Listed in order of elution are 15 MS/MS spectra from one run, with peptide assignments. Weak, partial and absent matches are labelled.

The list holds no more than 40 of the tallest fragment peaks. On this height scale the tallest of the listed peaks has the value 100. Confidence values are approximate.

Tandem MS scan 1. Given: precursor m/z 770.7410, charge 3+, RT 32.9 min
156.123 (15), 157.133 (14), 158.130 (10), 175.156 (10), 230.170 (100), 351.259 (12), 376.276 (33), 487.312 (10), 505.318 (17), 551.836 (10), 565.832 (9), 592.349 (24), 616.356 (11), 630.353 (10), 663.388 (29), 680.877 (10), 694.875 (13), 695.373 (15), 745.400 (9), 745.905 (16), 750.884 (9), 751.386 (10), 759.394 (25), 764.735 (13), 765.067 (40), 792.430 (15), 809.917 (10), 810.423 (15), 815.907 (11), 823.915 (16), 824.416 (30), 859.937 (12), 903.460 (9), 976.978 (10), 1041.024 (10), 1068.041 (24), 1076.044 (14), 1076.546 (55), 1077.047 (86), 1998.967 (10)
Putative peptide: [TMT6plex]-K[TMT6plex]REEEEEEEASEK[TMT6plex] selected as M+1, probability 0.99
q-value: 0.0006 | Residues whose order the peaks leave open: K1-E5
Interpreted peaks: y1 (376.276) | y2 (505.318) | y3 (592.349) | y4 (663.388) | y5 (792.430) | b5^2 (565.832) | b6^2 (630.353) | b7^2 (694.875) | b8^2 (759.394) | b9^2 (823.915) | y2-H2O (487.312) | y6-H2O (903.460) | b8-NH3^2 (750.884) | precursor-NH3^3 (764.735) | intact tag (230.170) | b7^2+i (695.373) | b8-NH3^2+i (751.386) | precursor-NH3^3+i (765.067) | b9^2+i (824.416)

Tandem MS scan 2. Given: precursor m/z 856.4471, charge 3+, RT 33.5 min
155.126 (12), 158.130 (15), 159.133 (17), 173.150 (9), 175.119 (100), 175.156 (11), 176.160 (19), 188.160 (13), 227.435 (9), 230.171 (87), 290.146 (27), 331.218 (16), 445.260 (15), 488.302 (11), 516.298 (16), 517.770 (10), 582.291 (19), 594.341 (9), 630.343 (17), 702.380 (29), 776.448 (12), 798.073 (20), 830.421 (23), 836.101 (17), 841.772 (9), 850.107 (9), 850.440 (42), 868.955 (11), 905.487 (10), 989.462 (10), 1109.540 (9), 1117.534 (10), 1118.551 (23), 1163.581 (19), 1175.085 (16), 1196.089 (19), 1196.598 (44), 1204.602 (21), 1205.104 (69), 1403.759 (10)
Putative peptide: [TMT6plex]-TNANAEK[TMT6plex]TDEEEK[TMT6plex]EDR selected as M+1, probability 0.99
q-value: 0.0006 | Residues whose order the peaks leave open: A5-E6, T8-D9, K13-E14
Interpreted peaks: y1 (175.119) | y2 (290.146) | y4 (776.448) | y5 (905.487) | y6^2 (517.770) | y7 (1163.581) | y7^2 (582.291) | y10^2 (868.955) | y15^2 (1118.551) | b1 (331.218) | b2 (445.260) | b3 (516.298) | b4 (630.343) | b6 (830.421) | b7^2 (594.341) | b9 (1403.759) | b9^2 (702.380) | b15^2 (1196.598) | y15-H2O^2 (1109.540) | a3 (488.302) | precursor-H2O^3 (850.107) | precursor-NH3^3 (850.440) | intact tag (230.171)

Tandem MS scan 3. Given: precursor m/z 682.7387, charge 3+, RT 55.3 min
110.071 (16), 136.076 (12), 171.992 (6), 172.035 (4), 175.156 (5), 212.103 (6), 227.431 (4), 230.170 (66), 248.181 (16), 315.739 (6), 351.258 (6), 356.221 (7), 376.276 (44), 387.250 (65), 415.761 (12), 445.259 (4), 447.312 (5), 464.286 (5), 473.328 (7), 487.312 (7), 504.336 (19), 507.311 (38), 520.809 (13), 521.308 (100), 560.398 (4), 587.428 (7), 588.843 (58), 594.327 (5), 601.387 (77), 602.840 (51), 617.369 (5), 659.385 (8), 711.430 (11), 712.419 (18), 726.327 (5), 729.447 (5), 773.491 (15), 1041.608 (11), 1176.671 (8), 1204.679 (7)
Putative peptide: [TMT6plex]-K[TMT6plex]AN[Deamidated]GPNYIQPQK[TMT6plex], probability 0.98
Precursor mass error: +3.2 ppm | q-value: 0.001 | Residues whose order the peaks leave open: A2-N3
Interpreted peaks: y1 (376.276) | y2 (504.336) | y3 (601.387) | y4 (729.447) | b1 (587.428) | b3 (773.491) | b3^2 (387.250) | b4^2 (415.761) | b5^2 (464.286) | b6 (1041.608) | b6^2 (521.308) | b7 (1204.679) | b7^2 (602.840) | b8^2 (659.385) | y2-NH3 (487.312) | y4-H2O (711.430) | y4-NH3 (712.419) | b7-NH3^2 (594.327) | a7 (1176.671) | PN internal (212.103) | immonium Y (136.076) | intact tag (230.170)

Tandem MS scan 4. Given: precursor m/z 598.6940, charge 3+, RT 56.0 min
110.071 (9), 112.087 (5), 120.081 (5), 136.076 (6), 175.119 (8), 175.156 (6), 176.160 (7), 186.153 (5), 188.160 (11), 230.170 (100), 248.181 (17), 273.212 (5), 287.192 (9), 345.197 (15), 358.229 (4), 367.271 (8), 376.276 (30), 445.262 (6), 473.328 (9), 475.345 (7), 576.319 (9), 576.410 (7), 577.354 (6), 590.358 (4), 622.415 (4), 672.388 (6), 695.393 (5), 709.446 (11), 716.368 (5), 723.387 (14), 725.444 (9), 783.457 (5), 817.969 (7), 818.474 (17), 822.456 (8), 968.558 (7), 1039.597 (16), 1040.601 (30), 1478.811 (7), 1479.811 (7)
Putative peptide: [+229.1629]-GASLNVC[+71.0371]DK[+229.1629]K[+229.1629] selected as M+1, probability 0.80
Interpreted peaks: y1 (376.276) | y2^2 (367.271) | b1 (287.192) | b2 (358.229) | b3 (445.262) | b5 (672.388) | intact tag (230.170)

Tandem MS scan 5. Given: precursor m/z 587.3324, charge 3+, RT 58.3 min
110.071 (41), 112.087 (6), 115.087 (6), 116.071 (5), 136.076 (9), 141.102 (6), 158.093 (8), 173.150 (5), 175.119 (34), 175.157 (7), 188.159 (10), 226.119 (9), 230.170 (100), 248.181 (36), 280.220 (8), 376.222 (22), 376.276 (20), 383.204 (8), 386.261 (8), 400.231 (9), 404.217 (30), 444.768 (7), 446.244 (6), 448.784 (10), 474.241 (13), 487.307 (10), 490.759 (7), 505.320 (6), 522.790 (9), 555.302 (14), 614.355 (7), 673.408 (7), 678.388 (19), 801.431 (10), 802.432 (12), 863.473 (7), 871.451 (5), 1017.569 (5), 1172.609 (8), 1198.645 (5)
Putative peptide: [+229.1629]-C[+71.0371]PLQEMK[+229.1629]PQR selected as M+1, probability 0.90
Interpreted peaks: y1 (175.119) | y3 (400.231) | y5^2 (444.768) | y6 (1017.569) | y9^2 (678.388) | b1 (404.217) | b3 (614.355) | b5 (871.451) | y1-NH3 (158.093) | y3-NH3 (383.204) | a1 (376.222) | immonium R-NH3 (112.087) | intact tag (230.170)

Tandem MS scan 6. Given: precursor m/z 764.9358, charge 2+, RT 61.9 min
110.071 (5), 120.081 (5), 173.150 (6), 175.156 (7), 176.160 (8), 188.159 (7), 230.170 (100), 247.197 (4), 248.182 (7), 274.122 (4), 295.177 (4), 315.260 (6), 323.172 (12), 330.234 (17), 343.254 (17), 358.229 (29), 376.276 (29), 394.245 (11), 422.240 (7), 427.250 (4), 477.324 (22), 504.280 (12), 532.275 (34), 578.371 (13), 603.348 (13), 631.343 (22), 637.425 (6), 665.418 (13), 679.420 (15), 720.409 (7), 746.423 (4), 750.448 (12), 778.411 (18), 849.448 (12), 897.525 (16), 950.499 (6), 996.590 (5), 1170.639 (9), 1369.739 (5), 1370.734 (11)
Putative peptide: [+229.1629]-QC[+71.0371]VFATTTK[+229.1629] selected as M+1, probability 0.90
Interpreted peaks: y1 (376.276) | y2 (477.324) | y3 (578.371) | y4 (679.420) | y6 (897.525) | y7 (996.590) | y8 (1170.639) | b1 (358.229) | b2 (532.275) | b3 (631.343) | b4 (778.411) | b5 (849.448) | b6 (950.499) | a1 (330.234) | a2 (504.280) | a3 (603.348) | C[+71.0371]V internal (274.122) | immonium F (120.081) | intact tag (230.170)

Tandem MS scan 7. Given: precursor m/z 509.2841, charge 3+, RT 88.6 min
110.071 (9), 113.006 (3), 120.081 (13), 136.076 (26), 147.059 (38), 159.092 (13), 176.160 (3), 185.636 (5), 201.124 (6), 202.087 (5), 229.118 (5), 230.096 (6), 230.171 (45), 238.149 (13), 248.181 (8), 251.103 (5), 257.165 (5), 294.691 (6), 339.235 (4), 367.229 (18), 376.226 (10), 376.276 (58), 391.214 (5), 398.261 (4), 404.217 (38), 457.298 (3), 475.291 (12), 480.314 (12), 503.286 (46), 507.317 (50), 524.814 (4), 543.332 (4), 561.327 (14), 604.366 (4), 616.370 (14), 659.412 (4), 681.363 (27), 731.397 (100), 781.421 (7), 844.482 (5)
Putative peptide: [+229.1629]-C[+71.0371]VIDIC[+71.0371]MK[+229.1629] selected as M+1, probability 0.90
Interpreted peaks: y1 (376.276) | y2 (507.317) | y3 (681.363) | b1 (404.217) | b2 (503.286) | b3 (616.370) | b4 (731.397) | b5 (844.482) | a1 (376.226) | a2 (475.291) | ID-CO internal (201.124) | ID internal (229.118) | intact tag (230.171)

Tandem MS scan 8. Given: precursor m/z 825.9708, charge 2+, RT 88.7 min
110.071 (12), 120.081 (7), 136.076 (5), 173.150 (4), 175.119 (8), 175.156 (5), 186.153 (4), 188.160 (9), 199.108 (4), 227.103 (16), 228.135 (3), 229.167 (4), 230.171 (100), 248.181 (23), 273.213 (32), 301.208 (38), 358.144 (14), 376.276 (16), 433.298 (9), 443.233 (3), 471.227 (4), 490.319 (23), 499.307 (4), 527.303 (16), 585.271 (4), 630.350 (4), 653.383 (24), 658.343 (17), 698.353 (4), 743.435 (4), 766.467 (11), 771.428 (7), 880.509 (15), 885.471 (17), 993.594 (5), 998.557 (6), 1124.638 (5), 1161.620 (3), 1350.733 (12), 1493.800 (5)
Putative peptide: [TMT6plex]-APEMINLYGGK[TMT6plex], probability 0.99
Precursor mass error: +3.3 ppm | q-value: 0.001 | Residues whose order the peaks leave open: P2-E3
Interpreted peaks: y1 (376.276) | y2 (433.298) | y3 (490.319) | y4 (653.383) | y5 (766.467) | y6 (880.509) | y7 (993.594) | y8 (1124.638) | y10 (1350.733) | b1 (301.208) | b3 (527.303) | b4 (658.343) | b5 (771.428) | b6 (885.471) | b7 (998.557) | b8 (1161.620) | a1 (273.213) | a3 (499.307) | a4 (630.350) | a5 (743.435) | PE-CO internal (199.108) | PE internal (227.103) | IN internal (228.135) | PEM internal (358.144) | PEMI internal (471.227) | PEMIN internal (585.271) | PEMINL internal (698.353) | immonium Y (136.076) | intact tag (230.171)

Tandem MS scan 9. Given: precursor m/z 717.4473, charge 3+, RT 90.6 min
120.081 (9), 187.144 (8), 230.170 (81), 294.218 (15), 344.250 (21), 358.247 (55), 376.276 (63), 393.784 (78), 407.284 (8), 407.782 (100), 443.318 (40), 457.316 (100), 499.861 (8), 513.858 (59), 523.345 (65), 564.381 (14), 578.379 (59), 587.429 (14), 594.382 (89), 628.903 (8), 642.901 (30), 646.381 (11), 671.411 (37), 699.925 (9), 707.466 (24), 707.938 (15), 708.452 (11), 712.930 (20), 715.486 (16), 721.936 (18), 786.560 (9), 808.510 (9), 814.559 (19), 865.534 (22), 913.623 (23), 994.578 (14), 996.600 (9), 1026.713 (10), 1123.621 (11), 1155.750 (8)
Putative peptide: [TMT6plex]-K[TMT6plex]QVVLEEGTIAFK[TMT6plex] selected as M+1, probability 0.99
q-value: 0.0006 | Residues whose order the peaks leave open: none
Interpreted peaks: y1 (376.276) | y2 (523.345) | y3 (594.382) | y4 (707.466) | y5 (808.510) | y6 (865.534) | y7 (994.578) | y8 (1123.621) | b1 (587.429) | b1^2 (294.218) | b2 (715.486) | b2^2 (358.247) | b3 (814.559) | b3^2 (407.782) | b4 (913.623) | b4^2 (457.316) | b5 (1026.713) | b5^2 (513.858) | b6 (1155.750) | b6^2 (578.379) | b7^2 (642.901) | b8^2 (671.411) | b9^2 (721.936) | b9-H2O^2 (712.930) | a3 (786.560) | immonium F (120.081) | intact tag (230.170)

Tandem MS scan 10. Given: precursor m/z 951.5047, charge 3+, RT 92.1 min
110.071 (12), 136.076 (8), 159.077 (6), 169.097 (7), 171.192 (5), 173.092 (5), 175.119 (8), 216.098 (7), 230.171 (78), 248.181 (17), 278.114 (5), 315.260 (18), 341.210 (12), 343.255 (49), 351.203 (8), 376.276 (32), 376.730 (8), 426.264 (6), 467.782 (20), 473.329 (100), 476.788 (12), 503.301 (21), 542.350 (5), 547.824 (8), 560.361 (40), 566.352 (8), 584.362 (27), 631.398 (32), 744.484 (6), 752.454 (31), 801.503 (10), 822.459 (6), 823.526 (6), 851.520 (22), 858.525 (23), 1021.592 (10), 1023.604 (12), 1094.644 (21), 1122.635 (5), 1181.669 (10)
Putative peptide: [TMT6plex]-IPGSPAVTAASSNTDMTYGGLASPK[TMT6plex] selected as M+1, probability 0.98
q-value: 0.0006 | Residues whose order the peaks leave open: P2-S4, P5-A6, T8-A9, S12-M16
Interpreted peaks: y1 (376.276) | y2 (473.329) | y3 (560.361) | y4 (631.398) | y5 (744.484) | y6 (801.503) | y7 (858.525) | y8 (1021.592) | y9 (1122.635) | b1 (343.255) | b4 (584.362) | b6 (752.454) | b7 (851.520) | b9 (1023.604) | b10 (1094.644) | b11 (1181.669) | y3-H2O (542.350) | b4-H2O (566.352) | a1 (315.260) | a7 (823.526) | AS internal (159.077) | PA internal (169.097) | TA internal (173.092) | NT internal (216.098) | YGG internal (278.114) | immonium Y (136.076) | intact tag (230.171)

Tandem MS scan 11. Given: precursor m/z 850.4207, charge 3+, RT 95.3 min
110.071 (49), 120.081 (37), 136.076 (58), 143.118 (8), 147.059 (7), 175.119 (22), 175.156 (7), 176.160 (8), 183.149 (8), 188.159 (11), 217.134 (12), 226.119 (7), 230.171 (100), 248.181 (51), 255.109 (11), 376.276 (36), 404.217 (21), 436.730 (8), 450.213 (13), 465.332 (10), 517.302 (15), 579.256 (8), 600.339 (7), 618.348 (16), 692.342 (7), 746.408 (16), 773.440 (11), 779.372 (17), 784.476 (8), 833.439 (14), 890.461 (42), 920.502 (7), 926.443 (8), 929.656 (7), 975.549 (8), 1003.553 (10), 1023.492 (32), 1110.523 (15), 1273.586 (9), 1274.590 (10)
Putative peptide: [+229.1629]-C[+71.0371]LTQSGINGTYSPFSLETC[+71.0371]R selected as M+1, probability 0.85
Interpreted peaks: y1 (175.119) | y3 (450.213) | y4 (579.256) | y5 (692.342) | y6 (779.372) | y7 (926.443) | y8 (1023.492) | y9 (1110.523) | y10 (1273.586) | b1 (404.217) | b2 (517.302) | b3 (618.348) | b4 (746.408) | b5 (833.439) | b6 (890.461) | b7 (1003.553) | b3-H2O (600.339) | a7 (975.549) | immonium F (120.081) | immonium Y (136.076) | intact tag (230.171) | y10+i (1274.590)

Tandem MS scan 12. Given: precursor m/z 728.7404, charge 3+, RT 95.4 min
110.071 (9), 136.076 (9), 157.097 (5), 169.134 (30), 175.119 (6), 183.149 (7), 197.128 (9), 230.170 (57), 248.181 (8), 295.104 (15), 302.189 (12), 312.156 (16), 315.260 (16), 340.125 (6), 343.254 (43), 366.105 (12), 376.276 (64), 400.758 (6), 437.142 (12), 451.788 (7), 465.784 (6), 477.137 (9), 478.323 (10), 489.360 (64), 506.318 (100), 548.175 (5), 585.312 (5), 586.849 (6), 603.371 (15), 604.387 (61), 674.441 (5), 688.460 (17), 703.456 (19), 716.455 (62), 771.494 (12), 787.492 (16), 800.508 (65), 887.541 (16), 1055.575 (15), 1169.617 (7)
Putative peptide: [TMT6plex]-LYPIANGN[Ammonia-loss]NQSPVDIK[TMT6plex], probability 0.40; else [TMT6plex]-LYPIAN[Ammonia-loss]GNNQSPVDIK[TMT6plex], probability 0.30
Interpreted peaks for the leading candidate: y1 (376.276) | y2 (489.360) | y3 (604.387) | y4 (703.456) | y5 (800.508) | y5^2 (400.758) | y6 (887.541) | b1 (343.254) | b2 (506.318) | b3 (603.371) | b4 (716.455) | b5 (787.492) | b8 (1055.575) | b9 (1169.617) | a1 (315.260) | a2 (478.323) | a4 (688.460) | PV-CO internal (169.134) | PV internal (197.128) | PVD internal (312.156) | N[Ammonia-loss]NQ internal (340.125) | immonium Y (136.076) | intact tag (230.170)

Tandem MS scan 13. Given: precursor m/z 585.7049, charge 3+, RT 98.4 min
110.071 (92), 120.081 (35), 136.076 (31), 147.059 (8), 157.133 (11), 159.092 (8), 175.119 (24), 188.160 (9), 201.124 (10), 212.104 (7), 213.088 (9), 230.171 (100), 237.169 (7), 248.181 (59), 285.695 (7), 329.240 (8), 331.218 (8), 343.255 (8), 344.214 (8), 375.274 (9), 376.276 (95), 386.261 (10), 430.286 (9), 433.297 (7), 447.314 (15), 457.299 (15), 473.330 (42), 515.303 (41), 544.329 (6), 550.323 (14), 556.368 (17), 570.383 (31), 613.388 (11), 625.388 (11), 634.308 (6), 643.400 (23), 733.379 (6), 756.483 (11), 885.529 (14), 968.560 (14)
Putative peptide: [TMT6plex]-NLVSIETVVPPK[TMT6plex] selected as M+1, probability 0.90
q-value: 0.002 | Residues whose order the peaks leave open: T7-V9
Interpreted peaks: y1 (376.276) | y2 (473.330) | y2^2 (237.169) | y3 (570.383) | y3^2 (285.695) | b1 (344.214) | b2 (457.299) | b3 (556.368) | b4 (643.400) | b5 (756.483) | b6 (885.529) | b4-H2O (625.388) | b7-H2O (968.560) | intact tag (230.171)

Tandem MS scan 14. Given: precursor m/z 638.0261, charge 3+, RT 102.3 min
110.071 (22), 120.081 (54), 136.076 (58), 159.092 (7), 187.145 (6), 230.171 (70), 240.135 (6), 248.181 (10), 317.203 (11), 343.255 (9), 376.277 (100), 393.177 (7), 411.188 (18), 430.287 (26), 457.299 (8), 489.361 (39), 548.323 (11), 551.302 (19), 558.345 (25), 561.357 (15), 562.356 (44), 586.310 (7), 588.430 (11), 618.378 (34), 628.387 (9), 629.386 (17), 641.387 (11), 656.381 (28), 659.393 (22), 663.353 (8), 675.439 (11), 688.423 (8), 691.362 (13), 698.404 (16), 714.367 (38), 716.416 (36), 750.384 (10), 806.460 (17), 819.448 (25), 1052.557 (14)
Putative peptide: [TMT6plex]-LSQTFLQLSDGDK[TMT6plex] selected as M+2, probability 0.90; else [TMT6plex]-LSQTFLQ[Deamidated]LSDGDK[TMT6plex] selected as M+1, probability 0.10
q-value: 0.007 | Residues whose order the peaks leave open: L6-L8, G11-D12
Interpreted peaks for the leading candidate: y1 (376.277) | y3 (548.323) | y4 (663.353) | y5 (750.384) | b1 (343.255) | b2 (430.287) | b3 (558.345) | b4 (659.393) | b5 (806.460) | b4-H2O (641.387) | immonium F (120.081) | intact tag (230.171)

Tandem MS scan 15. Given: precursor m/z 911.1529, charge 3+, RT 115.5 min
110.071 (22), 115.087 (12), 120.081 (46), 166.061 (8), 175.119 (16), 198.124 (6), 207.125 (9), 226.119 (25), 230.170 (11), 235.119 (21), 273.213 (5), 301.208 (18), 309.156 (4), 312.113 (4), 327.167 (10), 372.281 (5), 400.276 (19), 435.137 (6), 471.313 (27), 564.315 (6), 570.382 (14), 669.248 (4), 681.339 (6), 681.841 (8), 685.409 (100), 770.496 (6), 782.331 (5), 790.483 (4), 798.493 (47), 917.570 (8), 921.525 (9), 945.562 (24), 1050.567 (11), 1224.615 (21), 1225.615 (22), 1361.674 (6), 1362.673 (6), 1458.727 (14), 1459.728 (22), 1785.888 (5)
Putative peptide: [+229.1629]-AVAVDLFPQTPHC[+71.0371]EMLILFER selected as M+2, probability 0.90
Interpreted peaks: y1 (175.119) | y3^2 (226.119) | y4 (564.315) | y6 (790.483) | y7 (921.525) | y8 (1050.567) | y9 (1224.615) | y10 (1361.674) | y10^2 (681.339) | y11 (1458.727) | b1 (301.208) | b2 (400.276) | b3 (471.313) | b4 (570.382) | b5 (685.409) | b6 (798.493) | b7 (945.562) | a1 (273.213) | a2 (372.281) | a6 (770.496) | a7 (917.570) | PH-CO internal (207.125) | PH internal (235.119) | PQT-H2O internal (309.156) | HC[+71.0371] internal (312.113) | PQT internal (327.167) | C[+71.0371]EM internal (435.137) | PHC[+71.0371]EM internal (669.248) | PHC[+71.0371]EML internal (782.331) | immonium H (110.071) | immonium F (120.081) | intact tag (230.170) | y10^2+i (681.841) | y9+i (1225.615) | y10+i (1362.673) | y11+i (1459.728)

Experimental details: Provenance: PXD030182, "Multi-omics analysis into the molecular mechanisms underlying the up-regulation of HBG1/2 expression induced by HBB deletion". Sample: Homo sapiens. The study asks how homozygous knockout of HBB in the human erythroid progenitor cell line HUDEP2 leads to up-regulation of HBG1/2 (fetal globin). Wild-type and HBB-knockout cells (three biological replicates each) were compared by ATAC-seq, RNA-seq, TMT-labelled proteomics and TiO2-enriched phosphoproteomics. Sample conditions: strain: HUDEP2; material: cells; mixed conditions: wild type and HBB knockout. Protein digestion was performed with trypsin. The instrument was LTQ Orbitrap, and the fragmentation method was HCD.